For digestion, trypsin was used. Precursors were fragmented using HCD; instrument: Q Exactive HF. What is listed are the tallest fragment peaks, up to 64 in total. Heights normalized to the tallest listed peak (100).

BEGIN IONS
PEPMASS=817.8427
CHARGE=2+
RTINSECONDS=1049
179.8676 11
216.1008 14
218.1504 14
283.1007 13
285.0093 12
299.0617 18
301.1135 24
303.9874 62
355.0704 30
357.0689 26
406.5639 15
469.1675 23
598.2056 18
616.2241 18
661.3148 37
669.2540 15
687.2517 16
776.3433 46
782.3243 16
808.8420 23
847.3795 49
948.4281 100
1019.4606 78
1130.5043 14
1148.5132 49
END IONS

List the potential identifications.
AGGDGEEATADGEEQAK
Certainty: secure, 99%

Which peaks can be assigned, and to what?
y2 = 218.1504, y6 = 661.3148, y7 = 776.3433, y8 = 847.3795, y9 = 948.4281, y10 = 1019.4606, y11 = 1148.5132, y16^2 = 782.3243, b4 = 301.1135, b7 = 616.2241, b8 = 687.2517, y11-18 = 1130.5043, b4-18 = 283.1007, b6-18 = 469.1675, b7-18 = 598.2056, b8-18 = 669.2540, prec-18^2 = 808.8420

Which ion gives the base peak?
For m/z 948.4281, the assignment is y9: the last 9 residues (TADGEEQAK), charge 1+.